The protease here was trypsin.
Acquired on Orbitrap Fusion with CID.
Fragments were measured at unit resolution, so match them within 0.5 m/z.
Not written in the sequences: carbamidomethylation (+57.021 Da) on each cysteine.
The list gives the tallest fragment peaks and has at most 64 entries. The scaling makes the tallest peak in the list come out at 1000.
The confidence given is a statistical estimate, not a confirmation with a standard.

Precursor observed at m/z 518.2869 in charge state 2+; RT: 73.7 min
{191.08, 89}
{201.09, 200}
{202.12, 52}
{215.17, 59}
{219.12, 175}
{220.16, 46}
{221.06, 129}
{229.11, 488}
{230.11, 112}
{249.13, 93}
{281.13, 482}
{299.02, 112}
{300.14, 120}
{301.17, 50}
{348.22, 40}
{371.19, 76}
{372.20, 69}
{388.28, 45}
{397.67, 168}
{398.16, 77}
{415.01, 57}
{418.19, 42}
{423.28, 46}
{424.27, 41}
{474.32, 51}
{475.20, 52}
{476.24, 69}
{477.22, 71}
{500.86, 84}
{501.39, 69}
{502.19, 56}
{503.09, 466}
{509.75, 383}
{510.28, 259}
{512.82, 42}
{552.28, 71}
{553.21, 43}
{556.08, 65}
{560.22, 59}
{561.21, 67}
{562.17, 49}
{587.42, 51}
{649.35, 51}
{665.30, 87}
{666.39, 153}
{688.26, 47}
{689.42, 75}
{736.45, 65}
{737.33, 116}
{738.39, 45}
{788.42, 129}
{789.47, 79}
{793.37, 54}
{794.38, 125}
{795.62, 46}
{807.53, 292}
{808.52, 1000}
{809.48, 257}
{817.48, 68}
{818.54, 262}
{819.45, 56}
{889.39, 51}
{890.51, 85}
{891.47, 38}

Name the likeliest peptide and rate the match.
VEAALEYLK (confident, 99%)

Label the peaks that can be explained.
b2 229.11 | precursor-H2O++ 509.75 | y7 807.53 | a2 201.09 | b3 300.14 | y5 665.30 | b4 371.19 | y4 552.28 | y6 736.45 | b8 889.39 | y3 423.28

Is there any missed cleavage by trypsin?
None were missed.

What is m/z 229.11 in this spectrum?
The ion observed at m/z 229.11 is b2. It represents the first 2 residues (VE), charge 1+.

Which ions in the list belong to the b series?
b2, b3, b4 and b8.

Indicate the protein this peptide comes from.
Dienelactone hydrolase domain-containing protein (AB1Y20_001983, A0AB34J7K9), residues 115 to 123.